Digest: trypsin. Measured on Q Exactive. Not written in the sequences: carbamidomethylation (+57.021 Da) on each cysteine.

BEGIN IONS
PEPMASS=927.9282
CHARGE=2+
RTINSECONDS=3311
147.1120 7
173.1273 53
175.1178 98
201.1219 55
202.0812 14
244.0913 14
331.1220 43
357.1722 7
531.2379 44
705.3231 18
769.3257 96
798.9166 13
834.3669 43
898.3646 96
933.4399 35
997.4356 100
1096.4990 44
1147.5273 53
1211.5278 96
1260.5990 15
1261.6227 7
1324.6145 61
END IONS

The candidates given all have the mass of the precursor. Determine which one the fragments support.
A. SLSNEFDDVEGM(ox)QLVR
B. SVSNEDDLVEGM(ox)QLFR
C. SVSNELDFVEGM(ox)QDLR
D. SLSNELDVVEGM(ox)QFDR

SLSNELDVVEGM(ox)QFDR, labeled D. b and y ions matched: 4 for A, 1 for B, 1 for C and 9 for D.

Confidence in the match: secure
Assignments: a2 (173.1273); y1 (175.1178); b2 (201.1219); int. SN (202.0812); int. NE (244.0913); int. SNE (331.1220); int. NEL (357.1722); b5 (531.2379); y6-CH4SO (705.3231); y6 (769.3257); y7-CH4SO (834.3669); y7 (898.3646); y8-CH4SO (933.4399); y8 (997.4356); y9 (1096.4990); y10-CH4SO (1147.5273); y10 (1211.5278); y11 (1324.6145)